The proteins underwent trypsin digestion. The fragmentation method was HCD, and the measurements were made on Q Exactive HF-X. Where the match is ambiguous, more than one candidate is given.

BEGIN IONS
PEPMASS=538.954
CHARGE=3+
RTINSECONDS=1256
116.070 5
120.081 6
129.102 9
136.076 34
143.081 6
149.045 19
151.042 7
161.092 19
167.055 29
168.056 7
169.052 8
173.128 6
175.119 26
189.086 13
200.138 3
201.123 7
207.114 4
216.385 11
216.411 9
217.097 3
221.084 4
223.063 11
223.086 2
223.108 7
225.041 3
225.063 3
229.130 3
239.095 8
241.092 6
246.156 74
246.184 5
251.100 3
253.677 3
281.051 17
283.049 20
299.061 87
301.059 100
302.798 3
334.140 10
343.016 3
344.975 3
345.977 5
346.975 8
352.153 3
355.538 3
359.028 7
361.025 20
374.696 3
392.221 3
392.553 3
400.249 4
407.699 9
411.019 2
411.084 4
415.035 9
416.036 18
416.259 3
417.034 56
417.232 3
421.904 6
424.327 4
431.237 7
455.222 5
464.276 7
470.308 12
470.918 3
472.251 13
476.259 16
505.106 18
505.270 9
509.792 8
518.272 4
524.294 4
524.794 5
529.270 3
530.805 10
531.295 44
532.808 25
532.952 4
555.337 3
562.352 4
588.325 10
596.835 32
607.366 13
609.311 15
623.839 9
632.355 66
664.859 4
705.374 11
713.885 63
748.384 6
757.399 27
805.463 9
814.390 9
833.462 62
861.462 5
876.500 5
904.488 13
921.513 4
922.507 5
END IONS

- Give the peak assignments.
  175.119 [y1 +R], 416.259 [y3 +QI], 400.249 [y6++ +QVR], 464.276 [y7++ +Q], 532.808 [y8++ +H], 596.835 [y9++ +Q], 632.355 [y10++ +A], 421.904 [y10+++], 713.885 [y11++ +Y], 476.259 [y11+++], 757.399 [y12++ +S], 505.270 [y12+++], 189.086 [b2 +TS], 352.153 [b3 +Y], 555.337 [y4-NH3], 524.294 [y8-NH3++], 588.325 [y9-NH3++], 623.839 [y10-NH3++], 705.374 [y11-NH3++], 748.384 [y12-H2O++], 334.140 [b3-H2O], 161.092 [a2], 532.952 [precursor-H2O+++], 136.076 [imm Y]

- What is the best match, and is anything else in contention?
  TSYAQHQQVRQIR [high]
Likely also present: SLLRHPEAR/2 at m/z 539.81, with 201.123 [b2], 246.156 [y2], 470.308 [b4], 472.251 [y4], 607.366 [b5], 609.311 [y5], 833.462 [b7]